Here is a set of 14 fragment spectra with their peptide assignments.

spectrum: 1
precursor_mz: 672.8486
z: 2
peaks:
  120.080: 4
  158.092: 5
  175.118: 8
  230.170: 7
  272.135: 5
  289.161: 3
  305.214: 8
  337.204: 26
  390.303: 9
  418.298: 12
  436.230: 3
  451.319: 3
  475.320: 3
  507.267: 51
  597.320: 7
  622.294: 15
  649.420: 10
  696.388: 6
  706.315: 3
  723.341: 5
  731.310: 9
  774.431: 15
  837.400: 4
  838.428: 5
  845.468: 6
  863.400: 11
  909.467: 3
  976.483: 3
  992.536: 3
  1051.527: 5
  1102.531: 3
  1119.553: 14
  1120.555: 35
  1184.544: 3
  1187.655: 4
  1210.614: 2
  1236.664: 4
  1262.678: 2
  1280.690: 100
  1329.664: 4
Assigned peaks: 175.118: y1, 289.161: y3, 436.230: y4, 507.267: y5, 622.294: y6, 723.341: y7, 418.298: b1, 475.320: b2, 838.428: b5, 909.467: b6, 158.092: y1-NH3, 272.135: y3-NH3, 706.315: y7-NH3, 863.400: y9-CH4SO, 774.431: b5-CH4SO, 845.468: b6-CH4SO, 992.536: b7-CH4SO, 390.303: a1, 120.080: immonium F, 305.214: cleaved tag
Peptide: (+304.21)-LGM(+15.99)TDAFGGR 99%
Intensity explained: 41%; Backbone bonds with an ion: 8 of 9; Measured neutral mass: 1343.683 Da

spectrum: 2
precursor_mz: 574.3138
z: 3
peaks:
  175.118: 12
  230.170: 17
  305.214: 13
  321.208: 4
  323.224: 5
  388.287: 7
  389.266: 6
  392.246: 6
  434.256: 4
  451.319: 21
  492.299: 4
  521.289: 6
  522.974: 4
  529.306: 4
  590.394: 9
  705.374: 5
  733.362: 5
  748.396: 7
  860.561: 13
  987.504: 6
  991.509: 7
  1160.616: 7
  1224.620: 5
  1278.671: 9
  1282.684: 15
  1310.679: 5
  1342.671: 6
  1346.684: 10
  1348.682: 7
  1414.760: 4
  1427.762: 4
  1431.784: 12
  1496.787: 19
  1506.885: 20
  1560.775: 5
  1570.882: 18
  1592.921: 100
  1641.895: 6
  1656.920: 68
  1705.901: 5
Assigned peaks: 451.319: y1, 389.266: y4++, 392.246: b1, 521.289: b2, 590.394: y2-NH3, 860.561: y5-CH4SO, 305.214: cleaved tag
Peptide: (+304.21)-SEM(+15.99)EM(+15.99)GLRK(+304.21) 90%
Intensity explained: 15%; Backbone bonds with an ion: 4 of 8; Measured neutral mass: 1719.920 Da

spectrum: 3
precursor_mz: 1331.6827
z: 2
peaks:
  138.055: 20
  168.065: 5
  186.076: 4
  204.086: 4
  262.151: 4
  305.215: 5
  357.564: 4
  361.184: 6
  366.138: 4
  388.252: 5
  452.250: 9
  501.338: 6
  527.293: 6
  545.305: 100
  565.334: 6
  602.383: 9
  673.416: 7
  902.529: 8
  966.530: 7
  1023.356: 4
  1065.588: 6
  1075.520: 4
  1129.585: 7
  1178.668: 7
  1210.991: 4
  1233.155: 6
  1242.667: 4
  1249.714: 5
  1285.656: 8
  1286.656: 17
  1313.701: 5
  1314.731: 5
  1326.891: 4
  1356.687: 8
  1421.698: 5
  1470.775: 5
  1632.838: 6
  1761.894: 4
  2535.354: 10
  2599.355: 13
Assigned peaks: 262.151: y2, 545.305: y5, 452.250: b1, 565.334: b2, 966.530: b6, 1129.585: b7, 1242.667: b8, 1313.701: b9, 527.293: y5-H2O, 1075.520: y10-CH4SO, 1285.656: y12-CH4SO, 1356.687: y13-CH4SO, 1632.838: y15-CH4SO, 501.338: b2-CH4SO, 602.383: b3-CH4SO, 673.416: b4-CH4SO, 902.529: b6-CH4SO, 1065.588: b7-CH4SO, 1178.668: b8-CH4SO, 1249.714: b9-CH4SO, 305.215: cleaved tag
Peptide: (+304.21)-M(+15.99)LTATQYIAPLM(+15.99)ANFDPSVSR 90%
Intensity explained: 63%; Backbone bonds with an ion: 8 of 20; Measured neutral mass: 2661.351 Da

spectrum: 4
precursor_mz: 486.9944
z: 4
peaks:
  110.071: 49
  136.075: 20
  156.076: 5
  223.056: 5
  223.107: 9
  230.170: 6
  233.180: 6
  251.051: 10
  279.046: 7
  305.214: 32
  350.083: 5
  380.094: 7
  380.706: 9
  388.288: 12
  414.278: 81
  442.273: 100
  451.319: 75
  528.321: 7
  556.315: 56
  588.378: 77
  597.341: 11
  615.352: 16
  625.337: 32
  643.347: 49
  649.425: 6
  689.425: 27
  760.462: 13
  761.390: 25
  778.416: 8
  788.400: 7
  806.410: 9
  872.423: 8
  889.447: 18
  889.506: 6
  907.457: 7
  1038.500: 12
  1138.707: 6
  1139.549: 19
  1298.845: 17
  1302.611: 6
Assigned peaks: 451.319: y1, 588.378: y2, 689.425: y3, 760.462: y4, 889.506: y5, 1038.500: y6, 1139.549: y7, 1302.611: y8, 442.273: b1, 556.315: b2, 643.347: b3, 806.410: b4, 907.457: b5, 625.337: b3-H2O, 788.400: b4-H2O, 889.447: b5-H2O, 414.278: a1, 528.321: a2, 615.352: a3, 778.416: a4, 223.056: TC[+45.9877]-CO internal, 251.051: TC[+45.9877] internal, 279.046: C[+45.9877]E internal, 350.083: C[+45.9877]EA internal, 380.094: TC[+45.9877]E internal, 110.071: immonium H, 136.075: immonium Y, 305.214: cleaved tag
Peptide: [+304.2071]-HNSYTC[+45.9877]EATHK[+304.2071] 90%
Measured neutral mass: 1943.948 Da

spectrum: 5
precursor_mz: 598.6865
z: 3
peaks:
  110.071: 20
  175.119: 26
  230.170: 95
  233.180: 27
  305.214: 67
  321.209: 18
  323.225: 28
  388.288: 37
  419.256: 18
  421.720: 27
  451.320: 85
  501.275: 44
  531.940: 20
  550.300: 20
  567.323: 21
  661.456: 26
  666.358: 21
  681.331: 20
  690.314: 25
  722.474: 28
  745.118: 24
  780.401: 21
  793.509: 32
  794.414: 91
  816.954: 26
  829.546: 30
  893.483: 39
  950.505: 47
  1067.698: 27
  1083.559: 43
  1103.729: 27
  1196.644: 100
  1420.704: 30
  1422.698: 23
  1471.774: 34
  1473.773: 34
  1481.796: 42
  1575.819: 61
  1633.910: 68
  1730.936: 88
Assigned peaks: 451.320: y1, 722.474: y4, 793.509: y5, 501.275: b3++, 305.214: cleaved tag
Peptide: [+304.2071]-C[+45.9877]K[+304.2071]DAGLTK[+304.2071] 90%
Measured neutral mass: 1793.038 Da

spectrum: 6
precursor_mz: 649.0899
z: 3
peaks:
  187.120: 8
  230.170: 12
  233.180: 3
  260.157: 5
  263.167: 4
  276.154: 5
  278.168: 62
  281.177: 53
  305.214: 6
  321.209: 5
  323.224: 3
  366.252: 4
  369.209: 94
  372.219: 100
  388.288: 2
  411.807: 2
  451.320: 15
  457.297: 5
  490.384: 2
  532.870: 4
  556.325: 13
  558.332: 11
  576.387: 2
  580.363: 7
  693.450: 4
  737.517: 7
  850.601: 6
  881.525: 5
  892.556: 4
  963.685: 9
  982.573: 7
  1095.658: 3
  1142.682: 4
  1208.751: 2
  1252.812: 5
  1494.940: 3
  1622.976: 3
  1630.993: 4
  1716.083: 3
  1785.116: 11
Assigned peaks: 451.320: y1, 580.363: y2, 693.450: y3, 881.525: y5, 982.573: y6, 1095.658: y7, 1208.751: y8, 737.517: b1, 850.601: b2, 963.685: b3, 532.870: b4++, 576.387: b5++, 1252.812: b6, 1494.940: b8, 305.214: cleaved tag
Peptide: (+304.21)-K(+304.21)IITSTLEK(+304.21) 99%
Intensity explained: 17%; Backbone bonds with an ion: 8 of 8; Measured neutral mass: 1944.248 Da

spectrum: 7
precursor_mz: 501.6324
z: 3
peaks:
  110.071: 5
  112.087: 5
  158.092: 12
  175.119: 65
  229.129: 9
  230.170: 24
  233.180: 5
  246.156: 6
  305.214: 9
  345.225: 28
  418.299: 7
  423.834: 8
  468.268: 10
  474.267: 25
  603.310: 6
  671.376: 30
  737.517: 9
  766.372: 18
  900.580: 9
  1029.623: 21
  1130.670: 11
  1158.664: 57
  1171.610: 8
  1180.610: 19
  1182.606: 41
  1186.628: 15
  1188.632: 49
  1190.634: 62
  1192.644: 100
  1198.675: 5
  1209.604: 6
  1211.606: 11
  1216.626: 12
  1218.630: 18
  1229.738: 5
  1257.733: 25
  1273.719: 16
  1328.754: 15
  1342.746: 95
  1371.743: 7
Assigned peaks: 175.119: y1, 246.156: y2, 345.225: y3, 474.267: y4, 603.310: y5, 766.372: y6, 737.517: b1, 900.580: b2, 1029.623: b3, 1158.664: b4, 1257.733: b5, 158.092: y1-NH3, 229.129: y2-NH3, 1130.670: a4, 1229.738: a5, 112.087: immonium R-NH3, 305.214: cleaved tag
Peptide: (+304.21)-K(+304.21)YEEVAR 99%
Intensity explained: 36%; Backbone bonds with an ion: 6 of 6; Measured neutral mass: 1501.875 Da

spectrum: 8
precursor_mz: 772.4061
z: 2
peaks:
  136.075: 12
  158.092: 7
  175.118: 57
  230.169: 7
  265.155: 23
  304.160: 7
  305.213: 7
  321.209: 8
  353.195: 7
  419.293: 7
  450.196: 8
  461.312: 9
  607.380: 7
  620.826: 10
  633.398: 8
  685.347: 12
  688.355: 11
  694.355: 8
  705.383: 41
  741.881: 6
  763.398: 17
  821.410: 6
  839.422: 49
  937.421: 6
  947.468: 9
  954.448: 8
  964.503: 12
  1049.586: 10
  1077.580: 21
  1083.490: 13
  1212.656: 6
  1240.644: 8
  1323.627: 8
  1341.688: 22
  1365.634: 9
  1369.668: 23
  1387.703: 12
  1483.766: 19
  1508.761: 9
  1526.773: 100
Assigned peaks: 175.118: y1, 304.160: y2, 839.422: y7, 954.448: y8, 1083.490: y9, 461.312: b1, 705.383: b3, 964.503: b6, 1077.580: b7, 1240.644: b8, 620.826: b8++, 685.347: b9++, 158.092: y1-NH3, 450.196: y3-NH3, 821.410: y7-H2O, 937.421: y8-NH3, 688.355: b3-NH3, 947.468: b6-NH3, 1049.586: a7, 1212.656: a8, 763.398: parent-H2O++, 136.075: immonium Y, 305.213: cleaved tag
Peptide: (+304.21)-REDSATLYER 99%
Intensity explained: 55%; Backbone bonds with an ion: 7 of 9; Measured neutral mass: 1542.798 Da

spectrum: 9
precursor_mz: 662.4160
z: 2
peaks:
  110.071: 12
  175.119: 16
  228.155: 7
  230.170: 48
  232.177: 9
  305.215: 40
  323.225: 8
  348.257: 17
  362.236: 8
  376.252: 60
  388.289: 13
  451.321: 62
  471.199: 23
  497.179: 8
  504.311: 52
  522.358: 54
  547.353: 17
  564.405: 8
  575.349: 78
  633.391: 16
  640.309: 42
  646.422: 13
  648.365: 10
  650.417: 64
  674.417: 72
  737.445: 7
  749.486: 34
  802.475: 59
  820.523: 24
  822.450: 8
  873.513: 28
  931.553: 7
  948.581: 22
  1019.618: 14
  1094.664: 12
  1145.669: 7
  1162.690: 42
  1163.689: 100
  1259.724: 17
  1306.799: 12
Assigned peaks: 451.321: y1, 522.358: y2, 650.417: y3, 749.486: y4, 820.523: y5, 948.581: y6, 376.252: b1, 504.311: b2, 575.349: b3, 674.417: b4, 802.475: b5, 873.513: b6, 633.391: y3-NH3, 931.553: y6-NH3, 348.257: a1, 547.353: a3, 646.422: a4, 305.215: cleaved tag
Peptide: (+304.21)-AQAVQAK(+304.21) 99%
Intensity explained: 62%; Backbone bonds with an ion: 6 of 6; Measured neutral mass: 1322.817 Da

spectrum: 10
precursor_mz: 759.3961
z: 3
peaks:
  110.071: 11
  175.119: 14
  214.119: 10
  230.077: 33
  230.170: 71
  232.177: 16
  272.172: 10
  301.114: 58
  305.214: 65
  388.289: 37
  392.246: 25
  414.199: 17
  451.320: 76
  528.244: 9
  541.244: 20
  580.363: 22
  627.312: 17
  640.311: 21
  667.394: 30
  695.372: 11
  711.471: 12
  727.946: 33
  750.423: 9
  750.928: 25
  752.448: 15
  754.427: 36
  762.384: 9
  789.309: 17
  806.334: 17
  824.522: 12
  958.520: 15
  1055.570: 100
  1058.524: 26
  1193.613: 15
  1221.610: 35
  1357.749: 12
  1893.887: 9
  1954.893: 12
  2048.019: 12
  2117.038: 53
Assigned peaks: 451.320: y1, 580.363: y2, 667.394: y3, 754.427: y4, 958.520: y6, 1055.570: y7, 392.246: b1, 541.244: b2, 640.311: b3, 789.309: b4, 1221.610: b5, 1193.613: a5, 305.214: cleaved tag
Peptide: [+304.2071]-SC[+45.9877]VC[+45.9877]K[+304.2071]PGFSSEK[+304.2071] 90%
Measured neutral mass: 2275.166 Da

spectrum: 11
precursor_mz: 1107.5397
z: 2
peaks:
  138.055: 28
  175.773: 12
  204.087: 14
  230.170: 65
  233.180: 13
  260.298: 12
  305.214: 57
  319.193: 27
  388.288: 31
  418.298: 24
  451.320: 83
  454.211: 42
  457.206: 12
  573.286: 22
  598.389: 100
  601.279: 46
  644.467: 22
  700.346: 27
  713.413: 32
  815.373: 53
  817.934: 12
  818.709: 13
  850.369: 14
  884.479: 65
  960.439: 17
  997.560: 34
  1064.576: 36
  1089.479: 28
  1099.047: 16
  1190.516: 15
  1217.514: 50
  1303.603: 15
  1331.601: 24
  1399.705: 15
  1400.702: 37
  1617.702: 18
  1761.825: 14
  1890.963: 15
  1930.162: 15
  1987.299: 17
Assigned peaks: 451.320: y1, 598.389: y2, 713.413: y3, 884.479: y5, 997.560: y6, 1399.705: y10, 454.211: b1, 601.279: b2, 700.346: b3, 815.373: b4, 1217.514: b8, 573.286: a2, 305.214: cleaved tag
Peptide: [+304.2071]-C[+45.9877]FVDGSEEIGNDFK[+304.2071] 90%
Measured neutral mass: 2213.065 Da

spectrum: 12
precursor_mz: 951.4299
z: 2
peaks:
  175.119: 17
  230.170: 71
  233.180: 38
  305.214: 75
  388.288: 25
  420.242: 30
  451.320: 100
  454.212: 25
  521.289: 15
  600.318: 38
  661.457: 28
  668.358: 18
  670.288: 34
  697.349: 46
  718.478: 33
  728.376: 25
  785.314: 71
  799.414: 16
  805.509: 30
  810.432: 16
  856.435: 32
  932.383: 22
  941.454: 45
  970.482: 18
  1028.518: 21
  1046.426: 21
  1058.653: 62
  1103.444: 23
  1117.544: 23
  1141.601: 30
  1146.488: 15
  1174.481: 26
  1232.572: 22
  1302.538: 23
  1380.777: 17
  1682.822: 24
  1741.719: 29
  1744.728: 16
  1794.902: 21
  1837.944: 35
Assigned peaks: 451.320: y1, 600.318: y2, 728.376: y3, 799.414: y4, 856.435: y5, 970.482: y6, 1117.544: y7, 1232.572: y8, 454.212: b1, 670.288: b3, 785.314: b4, 932.383: b5, 1046.426: b6, 1103.444: b7, 1174.481: b8, 1302.538: b9, 1146.488: a8, 305.214: cleaved tag
Peptide: [+304.2071]-C[+45.9877]TDDFNGAQC[+45.9877]K[+304.2071] 90%
Measured neutral mass: 1900.845 Da

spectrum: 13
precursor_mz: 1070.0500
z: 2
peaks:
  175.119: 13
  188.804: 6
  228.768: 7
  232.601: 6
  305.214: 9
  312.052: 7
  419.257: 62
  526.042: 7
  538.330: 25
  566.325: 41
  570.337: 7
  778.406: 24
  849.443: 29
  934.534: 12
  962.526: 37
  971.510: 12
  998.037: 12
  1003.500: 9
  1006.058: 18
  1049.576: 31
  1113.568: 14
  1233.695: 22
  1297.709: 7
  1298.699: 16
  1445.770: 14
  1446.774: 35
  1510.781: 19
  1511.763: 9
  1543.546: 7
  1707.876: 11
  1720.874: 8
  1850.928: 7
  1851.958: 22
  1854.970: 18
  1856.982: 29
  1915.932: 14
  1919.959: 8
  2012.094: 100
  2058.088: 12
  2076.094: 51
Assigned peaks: 175.119: y1, 419.257: b1, 566.325: b2, 778.406: b4, 849.443: b5, 962.526: b6, 570.337: y5-CH4SO, 1113.568: y10-CH4SO, 538.330: a2, 934.534: a6, 305.214: cleaved tag
Peptide: (+304.21)-NFPDAIPLM(+15.99)GEQALM(+15.99)R 90%
Intensity explained: 34%; Backbone bonds with an ion: 6 of 15; Measured neutral mass: 2138.085 Da

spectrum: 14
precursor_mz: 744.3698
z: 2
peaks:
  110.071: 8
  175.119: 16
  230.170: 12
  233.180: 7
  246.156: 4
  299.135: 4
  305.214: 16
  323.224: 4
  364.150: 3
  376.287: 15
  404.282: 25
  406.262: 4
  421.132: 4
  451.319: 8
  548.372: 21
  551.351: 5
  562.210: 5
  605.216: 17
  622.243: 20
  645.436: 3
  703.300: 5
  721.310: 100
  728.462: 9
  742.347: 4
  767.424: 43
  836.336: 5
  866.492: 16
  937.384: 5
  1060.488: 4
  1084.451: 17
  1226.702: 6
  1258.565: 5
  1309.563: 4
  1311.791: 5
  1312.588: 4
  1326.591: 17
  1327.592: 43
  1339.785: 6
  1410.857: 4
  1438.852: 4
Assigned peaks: 175.119: y1, 622.243: y5, 721.310: y6, 836.336: y7, 937.384: y8, 1084.451: y9, 404.282: b1, 551.351: b2, 767.424: b4, 866.492: b5, 421.132: y3-NH3, 605.216: y5-NH3, 703.300: y6-H2O, 376.287: a1, 299.135: PSN internal, 364.150: FTD internal, 305.214: cleaved tag
Peptide: [+304.2071]-VFTDVPSNC[+45.9877]R 90%
Measured neutral mass: 1486.725 Da

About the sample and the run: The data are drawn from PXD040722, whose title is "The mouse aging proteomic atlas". Organism: Mus musculus. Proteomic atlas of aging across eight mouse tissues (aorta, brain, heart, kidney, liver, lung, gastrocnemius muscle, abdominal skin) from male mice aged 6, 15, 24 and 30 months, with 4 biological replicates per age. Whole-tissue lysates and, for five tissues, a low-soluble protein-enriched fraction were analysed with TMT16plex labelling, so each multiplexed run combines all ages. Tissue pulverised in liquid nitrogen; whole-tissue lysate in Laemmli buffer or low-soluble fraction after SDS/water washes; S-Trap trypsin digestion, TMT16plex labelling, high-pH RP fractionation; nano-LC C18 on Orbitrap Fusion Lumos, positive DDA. The proteins underwent trypsin digestion. Run on Orbitrap Fusion Lumos.